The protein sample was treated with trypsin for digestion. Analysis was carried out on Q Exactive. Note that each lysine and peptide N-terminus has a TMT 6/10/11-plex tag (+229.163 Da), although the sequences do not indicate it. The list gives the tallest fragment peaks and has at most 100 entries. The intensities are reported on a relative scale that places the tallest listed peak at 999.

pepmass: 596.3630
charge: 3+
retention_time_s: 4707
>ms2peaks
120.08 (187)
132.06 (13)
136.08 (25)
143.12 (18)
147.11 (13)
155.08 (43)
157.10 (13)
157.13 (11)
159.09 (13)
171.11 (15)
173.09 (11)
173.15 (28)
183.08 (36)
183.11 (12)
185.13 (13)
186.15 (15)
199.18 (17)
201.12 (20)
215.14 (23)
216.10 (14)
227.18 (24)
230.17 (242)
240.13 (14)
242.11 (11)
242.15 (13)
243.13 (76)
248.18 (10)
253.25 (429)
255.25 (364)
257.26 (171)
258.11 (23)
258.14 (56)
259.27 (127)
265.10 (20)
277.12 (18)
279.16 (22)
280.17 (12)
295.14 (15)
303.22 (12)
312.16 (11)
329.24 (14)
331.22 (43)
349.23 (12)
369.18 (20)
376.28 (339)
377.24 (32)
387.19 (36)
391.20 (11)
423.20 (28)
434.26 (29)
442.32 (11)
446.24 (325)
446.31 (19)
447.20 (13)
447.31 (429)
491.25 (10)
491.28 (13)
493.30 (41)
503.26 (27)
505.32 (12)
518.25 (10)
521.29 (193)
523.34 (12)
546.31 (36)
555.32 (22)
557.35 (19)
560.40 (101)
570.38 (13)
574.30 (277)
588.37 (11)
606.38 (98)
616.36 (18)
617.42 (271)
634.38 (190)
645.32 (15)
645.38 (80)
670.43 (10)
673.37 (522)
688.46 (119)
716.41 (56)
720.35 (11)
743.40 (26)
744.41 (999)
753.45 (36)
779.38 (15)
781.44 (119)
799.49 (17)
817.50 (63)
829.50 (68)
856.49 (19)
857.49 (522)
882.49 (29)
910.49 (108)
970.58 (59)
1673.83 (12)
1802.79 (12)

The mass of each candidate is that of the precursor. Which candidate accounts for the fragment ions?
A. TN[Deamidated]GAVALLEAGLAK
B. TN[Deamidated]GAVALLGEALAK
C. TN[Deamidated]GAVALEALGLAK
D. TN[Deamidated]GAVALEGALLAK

Option: A; peptide: TN[Deamidated]GAVALLEAGLAK.

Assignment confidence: 0.99
Fragment ions: int AV-CO (143.12), int AL-CO (157.13), int AV (171.11), int AL (185.13), int LL-CO (199.18), int LE-CO (215.14), int LL (227.18), tag ion (230.17), int AVA (242.15), int LE (243.13), int EAG (258.11), a1 (303.22), b1 (331.22), y1 (376.28), b2 (446.24), y2 (447.31), b3 (503.26), a4 (546.31), y3 (560.40), b4 (574.30), y4 (617.42), a5 (645.38), b5 (673.37), y5 (688.46), a6 (716.41), b6 (744.41), y6-H2O (799.49), y6 (817.50), a7 (829.50), b7 (857.49), b8 (970.58)